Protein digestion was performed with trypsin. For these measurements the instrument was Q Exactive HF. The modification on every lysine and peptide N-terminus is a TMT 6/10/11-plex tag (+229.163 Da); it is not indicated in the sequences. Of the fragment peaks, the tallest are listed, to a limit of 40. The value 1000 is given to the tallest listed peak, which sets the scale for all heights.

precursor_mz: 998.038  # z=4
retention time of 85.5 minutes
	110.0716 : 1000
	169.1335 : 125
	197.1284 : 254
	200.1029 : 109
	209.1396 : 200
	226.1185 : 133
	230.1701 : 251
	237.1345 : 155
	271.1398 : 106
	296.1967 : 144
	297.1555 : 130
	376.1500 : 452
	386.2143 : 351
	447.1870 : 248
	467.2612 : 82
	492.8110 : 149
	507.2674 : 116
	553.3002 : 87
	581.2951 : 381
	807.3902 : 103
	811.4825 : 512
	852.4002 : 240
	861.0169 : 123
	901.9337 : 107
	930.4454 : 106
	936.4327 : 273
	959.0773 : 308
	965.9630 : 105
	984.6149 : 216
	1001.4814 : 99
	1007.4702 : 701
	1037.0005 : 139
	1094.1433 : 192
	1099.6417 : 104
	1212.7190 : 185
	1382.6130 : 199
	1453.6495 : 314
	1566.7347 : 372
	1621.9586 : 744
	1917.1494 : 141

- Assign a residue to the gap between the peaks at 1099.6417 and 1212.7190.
  The peaks are 113.0773 apart, matching leucine or isoleucine (L/I) with residue mass 113.0841.

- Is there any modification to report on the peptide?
  No, none to report.

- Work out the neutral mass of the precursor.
  First m/z − 1.00728, then × 4: 3988.123 Da.

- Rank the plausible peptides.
  MGYPEEAPYDAIHVGAAAPVVPQALLDQLKPGGR
Posterior probability: 0.99

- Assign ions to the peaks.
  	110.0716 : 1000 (Imm-H)
	169.1335 : 125 (internal PV-CO)
	197.1284 : 254 (internal PV)
	200.1029 : 109 (internal QA)
	209.1396 : 200 (internal HV-CO)
	226.1185 : 133 (internal PQ)
	230.1701 : 251 (tag ion)
	237.1345 : 155 (internal HV)
	271.1398 : 106 (internal GAAA)
	296.1967 : 144 (internal PVV)
	297.1555 : 130 (internal PQA)
	376.1500 : 452 (internal PYD)
	386.2143 : 351 (y4)
	447.1870 : 248 (internal GYPE)
	467.2612 : 82 (?)
	492.8110 : 149 (y7^2)
	507.2674 : 116 (?)
	553.3002 : 87 (a3)
	581.2951 : 381 (b3)
	807.3902 : 103 (b5)
	811.4825 : 512 (y13^2)
	852.4002 : 240 (b13^2)
	861.0169 : 123 (y14^2)
	901.9337 : 107 (b14^2)
	930.4454 : 106 (b15^2)
	936.4327 : 273 (b6)
	959.0773 : 308 (y16^2)
	965.9630 : 105 (b16^2)
	984.6149 : 216 (y7)
	1001.4814 : 99 (b17^2)
	1007.4702 : 701 (b7)
	1037.0005 : 139 (b18^2)
	1094.1433 : 192 (y20^2)
	1099.6417 : 104 (y8)
	1212.7190 : 185 (y9)
	1382.6130 : 199 (b10)
	1453.6495 : 314 (b11)
	1566.7347 : 372 (b12)
	1621.9586 : 744 (y13)
	1917.1494 : 141 (y16)

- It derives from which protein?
  Protein-L-isoaspartate(D-aspartate) O-methyltransferase (PCMT1, A0A3Q2I233), residues 205 to 238; it is shared, with other genes numbering 1.